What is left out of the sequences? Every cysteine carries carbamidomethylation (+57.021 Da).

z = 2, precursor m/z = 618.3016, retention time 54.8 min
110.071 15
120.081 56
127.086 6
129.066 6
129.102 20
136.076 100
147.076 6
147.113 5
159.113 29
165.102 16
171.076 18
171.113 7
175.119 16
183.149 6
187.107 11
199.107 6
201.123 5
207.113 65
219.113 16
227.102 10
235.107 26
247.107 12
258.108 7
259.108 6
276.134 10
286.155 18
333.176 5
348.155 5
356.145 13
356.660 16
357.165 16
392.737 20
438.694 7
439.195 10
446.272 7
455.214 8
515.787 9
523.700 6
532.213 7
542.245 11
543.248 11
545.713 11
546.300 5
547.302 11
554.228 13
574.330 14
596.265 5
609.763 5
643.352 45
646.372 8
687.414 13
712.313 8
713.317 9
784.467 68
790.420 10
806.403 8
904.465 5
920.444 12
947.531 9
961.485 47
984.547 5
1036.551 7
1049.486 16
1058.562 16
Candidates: {"SVENCVCIVR": "probable, 90%"}
Monoisotopic mass: 1234.5798 Da
Precursor mass error: +7.1 ppm
Explained intensity: 11%
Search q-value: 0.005
From protein: ARVCF delta catenin family member (ARVCF, A0A3Q1LPQ8)
Measured neutral mass: 1234.589 Da
Peaks accounted for:
m/z 159.113: a(2)
m/z 175.119: y(1)
m/z 1049.486: y(8)
m/z 920.444: y(7)
m/z 547.302: y(4)
m/z 187.107: b(2)
m/z 806.403: y(6)
m/z 646.372: y(5)

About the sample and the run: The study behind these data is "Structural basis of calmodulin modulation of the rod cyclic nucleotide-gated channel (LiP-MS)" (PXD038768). organism=Bos taurus. Rod outer segments in LiP buffer, calmodulin titration, 5 min proteinase K or water, boiled, deoxycholate, TCEP/iodoacetamide, trypsin/Lys-C, C18 cleanup; Easy-nLC 1200 C18 120 min gradient, Orbitrap Exploris 480, 41-window DIA; pooled DDA for library. Recorded for this sample: material: rod outer segment membranes. Peptides were generated by digestion with trypsin. How were the spectra acquired? On Orbitrap Exploris 480, using HCD.